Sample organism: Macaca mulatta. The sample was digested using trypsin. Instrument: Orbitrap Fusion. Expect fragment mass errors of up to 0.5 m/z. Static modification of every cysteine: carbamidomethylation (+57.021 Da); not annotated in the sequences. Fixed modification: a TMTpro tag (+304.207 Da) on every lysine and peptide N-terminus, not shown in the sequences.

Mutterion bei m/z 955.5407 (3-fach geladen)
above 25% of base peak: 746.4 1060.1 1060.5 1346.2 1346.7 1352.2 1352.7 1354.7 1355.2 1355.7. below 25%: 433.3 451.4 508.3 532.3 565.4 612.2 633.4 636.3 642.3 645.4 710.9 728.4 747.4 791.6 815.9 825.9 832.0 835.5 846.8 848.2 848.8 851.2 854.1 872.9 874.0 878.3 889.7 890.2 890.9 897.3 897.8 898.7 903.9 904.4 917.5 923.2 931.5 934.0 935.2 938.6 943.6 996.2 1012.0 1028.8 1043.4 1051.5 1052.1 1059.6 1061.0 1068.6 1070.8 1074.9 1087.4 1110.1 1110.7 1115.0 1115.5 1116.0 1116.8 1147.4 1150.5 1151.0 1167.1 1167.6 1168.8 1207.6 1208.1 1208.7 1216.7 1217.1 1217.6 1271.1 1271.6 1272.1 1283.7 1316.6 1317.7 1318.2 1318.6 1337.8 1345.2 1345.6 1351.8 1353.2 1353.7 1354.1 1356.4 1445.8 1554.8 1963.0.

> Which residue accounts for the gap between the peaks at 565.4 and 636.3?
The step is 70.9; alanine (A) has residue mass 71.0 and matches it.

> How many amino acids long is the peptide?
It has 17 residues.

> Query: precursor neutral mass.
The value is 2863.600 Da, the product of (m/z − 1.00728) and 3.

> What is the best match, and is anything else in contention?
{"QVTIPSQEQEHSQKANK": "confident, 99%"}

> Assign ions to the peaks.
b(4) = 746.4, y(13)^2 = 1060.1, b(3) = 633.4, b(4)-18 = 728.4, y(15)^2 = 1167.6, y(16)^2 = 1217.1, b(16)^2 or y(16)-18^2 = 1207.6, y(6) = 1283.7, y(2) = 565.4, y(7)^2 = 710.9, b(4) isotope = 747.4, b(1) = 433.3, b(15)^2 = 1151.0, b(14)^2 = 1115.0, y(3) = 636.3, b(2) = 532.3, b(12)-18^2 = 825.9, y(14)^2 = 1116.8, y(1) = 451.4, y(4) = 1068.6, b(11)^2 = 791.6, y(10)^2 = 903.9

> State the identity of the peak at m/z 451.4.
That peak, m/z 451.4, is y(1): the last residue (K), charge 1+.

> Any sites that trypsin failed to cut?
n = 1; after K14.

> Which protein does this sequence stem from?
Semenogelin II (A0A5F8AN13), residues 383 to 399.

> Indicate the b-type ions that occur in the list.
b1, b2, b3, b4, b11, b14 and b15.